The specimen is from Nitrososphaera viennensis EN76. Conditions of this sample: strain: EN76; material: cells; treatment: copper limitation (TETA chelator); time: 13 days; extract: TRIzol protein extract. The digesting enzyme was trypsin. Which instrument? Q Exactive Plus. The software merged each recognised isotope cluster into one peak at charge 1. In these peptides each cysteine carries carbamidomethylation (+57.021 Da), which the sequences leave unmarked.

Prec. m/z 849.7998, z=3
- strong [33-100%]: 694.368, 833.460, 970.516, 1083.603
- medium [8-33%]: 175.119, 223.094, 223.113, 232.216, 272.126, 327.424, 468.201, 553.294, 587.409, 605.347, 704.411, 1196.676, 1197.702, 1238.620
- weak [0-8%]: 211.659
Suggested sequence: ILGCHILGTDASILIHEVLVSMR 0.90
Mass error: +2.5 ppm
Share of listed intensity explained: 76%
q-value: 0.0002
From protein: Putative dihydrolipoamide dehydrogenase (NVIE_008480, A0A060HPC7)
Species: Nitrososphaera viennensis
Observed mass: 2546.378 Da
Peak annotations: 175.12 y(1), 605.35 y(5), 704.41 y(6), 833.46 y(7), 970.52 y(8), 1083.60 y(9), 1196.68 y(10), 694.37 b(6), 1238.62 b(12), 468.20 internal-LGCH